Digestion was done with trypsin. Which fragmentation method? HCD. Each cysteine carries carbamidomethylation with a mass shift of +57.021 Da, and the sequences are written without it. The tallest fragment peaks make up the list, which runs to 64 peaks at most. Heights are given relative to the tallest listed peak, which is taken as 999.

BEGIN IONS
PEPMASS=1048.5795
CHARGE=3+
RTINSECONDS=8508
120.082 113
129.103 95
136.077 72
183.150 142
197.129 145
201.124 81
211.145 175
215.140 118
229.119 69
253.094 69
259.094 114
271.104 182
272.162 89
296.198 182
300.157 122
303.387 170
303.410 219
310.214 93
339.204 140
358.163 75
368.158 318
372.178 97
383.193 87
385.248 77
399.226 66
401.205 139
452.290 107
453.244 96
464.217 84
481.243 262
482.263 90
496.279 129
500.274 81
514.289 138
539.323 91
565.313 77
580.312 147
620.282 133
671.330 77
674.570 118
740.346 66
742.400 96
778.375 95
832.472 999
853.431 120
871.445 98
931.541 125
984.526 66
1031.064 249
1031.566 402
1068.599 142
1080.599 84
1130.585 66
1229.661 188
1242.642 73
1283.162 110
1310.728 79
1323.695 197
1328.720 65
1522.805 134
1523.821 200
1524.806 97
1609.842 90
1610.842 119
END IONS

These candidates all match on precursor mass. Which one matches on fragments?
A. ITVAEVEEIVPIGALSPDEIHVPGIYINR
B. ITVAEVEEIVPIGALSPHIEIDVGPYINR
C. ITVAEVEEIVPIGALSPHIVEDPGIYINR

ITVAEVEEIVPIGALSPDEIHVPGIYINR, listed as A. Matched b and y ions per candidate: 15 for A, 11 for B and 12 for C.

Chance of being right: 99%
Peak labels:
m/z 565.313: y4
m/z 832.472: y7
m/z 931.541: y8
m/z 1068.599: y9
m/z 1310.728: y11
m/z 1522.805: y13
m/z 1609.842: y14
m/z 1031.064: y19 2+
m/z 1080.599: y20 2+
m/z 215.140: b2
m/z 385.248: b4
m/z 514.289: b5
m/z 742.400: b7
m/z 871.445: b8
m/z 984.526: b9
m/z 197.129: b2-H2O
m/z 296.198: b3-H2O
m/z 496.279: b5-H2O
m/z 853.431: b8-H2O
m/z 272.162: TVA internal
m/z 300.157: VAE internal
m/z 310.214: IVP internal
m/z 339.204: PIGA internal
m/z 358.163: EVE internal
m/z 372.178: EEI internal
m/z 399.226: VAEV internal
m/z 401.205: TVAE internal
m/z 452.290: PIGAL internal
m/z 539.323: PIGALS internal
m/z 136.077: immonium Y
m/z 1031.566: y19 2+ iso1
m/z 1523.821: y13 iso1
m/z 1610.842: y14 iso1